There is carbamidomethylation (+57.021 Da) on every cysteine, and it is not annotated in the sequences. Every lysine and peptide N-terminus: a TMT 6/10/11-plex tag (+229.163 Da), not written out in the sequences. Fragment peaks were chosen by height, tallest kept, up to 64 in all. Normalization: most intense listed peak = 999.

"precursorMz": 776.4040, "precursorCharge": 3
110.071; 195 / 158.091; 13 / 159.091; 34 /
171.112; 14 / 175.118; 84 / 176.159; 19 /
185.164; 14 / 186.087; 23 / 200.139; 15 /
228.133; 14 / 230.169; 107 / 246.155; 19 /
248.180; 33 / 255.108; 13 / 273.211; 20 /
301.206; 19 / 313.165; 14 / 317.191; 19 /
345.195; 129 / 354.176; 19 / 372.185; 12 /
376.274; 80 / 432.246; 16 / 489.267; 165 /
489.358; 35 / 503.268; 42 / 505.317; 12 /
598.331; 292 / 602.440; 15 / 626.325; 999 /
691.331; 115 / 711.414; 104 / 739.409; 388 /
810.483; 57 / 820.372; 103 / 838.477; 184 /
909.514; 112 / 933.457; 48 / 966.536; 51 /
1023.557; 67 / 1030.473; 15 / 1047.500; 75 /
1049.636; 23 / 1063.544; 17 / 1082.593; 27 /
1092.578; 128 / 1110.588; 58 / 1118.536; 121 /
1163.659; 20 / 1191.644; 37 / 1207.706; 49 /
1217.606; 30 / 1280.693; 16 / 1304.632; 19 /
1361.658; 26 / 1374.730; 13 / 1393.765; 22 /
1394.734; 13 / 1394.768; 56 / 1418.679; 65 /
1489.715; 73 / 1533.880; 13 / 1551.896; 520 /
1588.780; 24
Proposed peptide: AMGHIVAGGSVANIEGMWAAR (very strong, 99%)
Formula: C98[13C]4H164N29[15N]O28S2
Error: +1.0 ppm
Backbone bonds with an ion: 19 of 20
Precursor neutral mass: 2326.190 Da
Fragment matches:
- imm H, 110.071
- y1-NH3, 158.091
- imm W, 159.091
- int. VA, 171.112
- y1, 175.118
- int. AN, 186.087
- int. NI-CO, 200.139
- int. NI, 228.133
- cleaved tag, 230.169
- y2, 246.155
- a1, 273.211
- b1, 301.206
- y3, 317.191
- int. SVAN, 372.185
- b2, 432.246
- b3, 489.267
- y4, 503.268
- a4, 598.331
- b4, 626.325
- y6, 691.331
- a5, 711.414
- b5, 739.409
- a6, 810.483
- y7, 820.372
- b6, 838.477
- b7, 909.514
- y8, 933.457
- b8, 966.536
- b9, 1023.557
- y9-NH3, 1030.473
- y9, 1047.500
- a10, 1082.593
- b10-H2O, 1092.578
- b10, 1110.588
- y10, 1118.536
- b11-H2O, 1191.644
- y11, 1217.606
- b12, 1280.693
- y12, 1304.632
- y13, 1361.658
- b13, 1394.734
- y14, 1418.679
- y15, 1489.715
- y16, 1588.780

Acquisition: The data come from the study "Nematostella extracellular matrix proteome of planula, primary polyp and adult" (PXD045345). The biological material was derived from Nematostella vectensis. Proteolysis: trypsin. Instrument used: Q Exactive.